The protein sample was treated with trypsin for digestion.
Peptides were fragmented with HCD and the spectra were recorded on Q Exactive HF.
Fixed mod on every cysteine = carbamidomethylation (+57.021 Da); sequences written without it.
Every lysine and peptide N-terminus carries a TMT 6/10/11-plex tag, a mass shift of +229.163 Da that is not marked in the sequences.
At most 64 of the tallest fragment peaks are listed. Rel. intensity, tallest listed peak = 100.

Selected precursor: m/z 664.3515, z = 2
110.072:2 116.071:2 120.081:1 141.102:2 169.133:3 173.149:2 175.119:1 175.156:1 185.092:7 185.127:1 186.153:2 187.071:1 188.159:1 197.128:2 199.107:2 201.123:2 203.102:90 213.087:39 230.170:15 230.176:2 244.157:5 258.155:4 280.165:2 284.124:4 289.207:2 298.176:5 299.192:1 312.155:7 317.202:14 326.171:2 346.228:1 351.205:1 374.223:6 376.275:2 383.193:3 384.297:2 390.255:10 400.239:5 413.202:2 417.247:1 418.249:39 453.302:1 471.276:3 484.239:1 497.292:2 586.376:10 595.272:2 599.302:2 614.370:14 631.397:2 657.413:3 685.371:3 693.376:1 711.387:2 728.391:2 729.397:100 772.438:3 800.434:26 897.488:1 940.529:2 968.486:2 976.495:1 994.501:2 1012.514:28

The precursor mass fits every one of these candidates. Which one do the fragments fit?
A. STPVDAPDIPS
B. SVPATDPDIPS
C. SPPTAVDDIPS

Option A: STPVDAPDIPS.

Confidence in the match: 0.99
Fragment matches:
- 203.102: y2
- 599.302: y6
- 317.202: b1
- 418.249: b2
- 614.370: b4
- 729.397: b5
- 800.434: b6
- 897.488: b7
- 1012.514: b8
- 185.092: y2-H2O
- 298.176: y3-H2O
- 413.202: y4-H2O
- 400.239: b2-H2O
- 497.292: b3-H2O
- 711.387: b5-H2O
- 994.501: b8-H2O
- 289.207: a1
- 390.255: a2
- 586.376: a4
- 772.438: a6
- 169.133: int PV-CO
- 187.071: int DA
- 197.128: int PV
- 199.107: int TP
- 213.087: int PD
- 284.124: int DAP
- 312.155: int PVD
- 326.171: int PDI
- 383.193: int PVDA
- 595.272: int PVDAPD
- 230.170: intact tag